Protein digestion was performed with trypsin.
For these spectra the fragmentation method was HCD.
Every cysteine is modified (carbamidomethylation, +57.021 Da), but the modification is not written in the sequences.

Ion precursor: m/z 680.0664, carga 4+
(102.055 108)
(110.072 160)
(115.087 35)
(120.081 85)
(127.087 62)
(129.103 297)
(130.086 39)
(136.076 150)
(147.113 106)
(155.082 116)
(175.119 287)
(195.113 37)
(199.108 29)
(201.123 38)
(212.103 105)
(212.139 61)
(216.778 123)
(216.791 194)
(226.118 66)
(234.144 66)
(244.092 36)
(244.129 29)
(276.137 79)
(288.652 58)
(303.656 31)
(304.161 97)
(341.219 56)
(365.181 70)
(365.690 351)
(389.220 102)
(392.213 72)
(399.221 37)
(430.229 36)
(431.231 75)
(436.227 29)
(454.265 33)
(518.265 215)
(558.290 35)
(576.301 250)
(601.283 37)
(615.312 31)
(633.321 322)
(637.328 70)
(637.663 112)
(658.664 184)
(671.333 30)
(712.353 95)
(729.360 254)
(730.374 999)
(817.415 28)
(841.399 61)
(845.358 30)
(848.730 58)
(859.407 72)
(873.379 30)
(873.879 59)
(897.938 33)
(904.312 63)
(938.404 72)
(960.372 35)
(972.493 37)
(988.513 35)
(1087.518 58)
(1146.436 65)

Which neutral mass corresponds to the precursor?
2716.236 Da, i.e. (m/z − 1.00728) × 4.

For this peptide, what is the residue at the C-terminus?
The residue is lysine (K).

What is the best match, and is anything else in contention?
M[Oxidation]KLEPNLGEDDEDKDLEPGPSGTSK
Est. probability: 0.99

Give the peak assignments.
730.374 -> y8, 365.690 -> y8 2+, 633.321 -> y7, 129.103 -> y1-H2O, 729.360 -> b6, 576.301 -> y6, 518.265 -> b4, 155.082 -> internal PG, 102.055 -> E immonium, 147.113 -> y1, 212.103 -> internal PN, 389.220 -> b3, 712.353 -> y8-H2O, 276.137 -> b2, 392.213 -> y4, 938.404 -> y18 2+, 859.407 -> y9, 365.181 -> b6 2+, 234.144 -> y2, 127.087 -> internal PG-CO, 841.399 -> y9-H2O, 212.139 -> b2-CH4SO, 873.879 -> b15 2+ isotope, 288.652 -> y6 2+, 1087.518 -> y11, 130.086 -> y1-NH3, 195.113 -> b3 2+, 972.493 -> y10, 558.290 -> y6-H2O, 454.265 -> b4-CH4SO, 615.312 -> b5, 873.379 -> b15 2+, 244.129 -> internal DK

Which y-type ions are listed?
y1, y2, y4, y6, y7, y8, y9, y10, y11 and y18.

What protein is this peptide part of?
Symplekin (SYMPK, Q92797, Homo sapiens), residues 360 to 384.

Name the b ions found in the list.
b2, b3, b4, b5, b6 and b15.